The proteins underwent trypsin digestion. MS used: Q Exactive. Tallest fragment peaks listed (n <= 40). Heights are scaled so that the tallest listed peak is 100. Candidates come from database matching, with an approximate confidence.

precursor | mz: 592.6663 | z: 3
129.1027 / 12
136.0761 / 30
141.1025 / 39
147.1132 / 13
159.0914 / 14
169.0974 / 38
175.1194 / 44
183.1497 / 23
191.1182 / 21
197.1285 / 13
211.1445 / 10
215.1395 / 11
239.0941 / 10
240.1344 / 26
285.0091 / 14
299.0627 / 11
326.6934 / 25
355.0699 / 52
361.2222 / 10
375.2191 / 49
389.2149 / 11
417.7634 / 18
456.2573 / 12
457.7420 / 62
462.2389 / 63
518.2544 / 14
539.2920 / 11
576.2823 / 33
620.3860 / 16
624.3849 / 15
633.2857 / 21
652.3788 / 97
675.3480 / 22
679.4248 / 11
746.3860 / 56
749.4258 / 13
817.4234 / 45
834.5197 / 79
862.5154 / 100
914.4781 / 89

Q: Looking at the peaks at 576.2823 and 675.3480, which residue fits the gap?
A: The peaks are 99.0657 apart, matching valine (V) with residue mass 99.0684.

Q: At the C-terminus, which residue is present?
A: K, that is, lysine.

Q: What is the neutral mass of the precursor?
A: From (m/z − 1.00728) × 3 we get 1774.977 Da.

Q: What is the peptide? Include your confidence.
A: {"IEGRPVPLPAAVNPSMK": "99%"}

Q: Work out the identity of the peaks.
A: y_1-H2O = 129.1027, internal PA-CO = 141.1025, y_1 = 147.1132, internal PA = 169.0974, internal PL-CO = 183.1497, internal PV = 197.1285, internal PL = 211.1445, a_2 = 215.1395, internal PAA = 240.1344, b_6^2 = 326.6934, b_7^2 = 375.2191, b_4 = 456.2573, y_9^2 = 457.7420, y_4 = 462.2389, y_5 = 576.2823, a_6 = 624.3849, b_6 = 652.3788, y_6 = 675.3480, y_7 = 746.3860, b_7 = 749.4258, y_8 = 817.4234, a_8 = 834.5197, b_8 = 862.5154, y_9 = 914.4781

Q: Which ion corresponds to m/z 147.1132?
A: m/z 147.1132, ion y_1, the last residue (K), charge 1+.

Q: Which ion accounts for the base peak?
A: m/z 862.5154 is identified as b_8, representing the first 8 residues (IEGRPVPL), charge 1+.

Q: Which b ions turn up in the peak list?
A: b4, b6, b7 and b8.

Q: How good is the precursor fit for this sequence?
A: The expected m/z is 592.6661, making the error +0.4 ppm.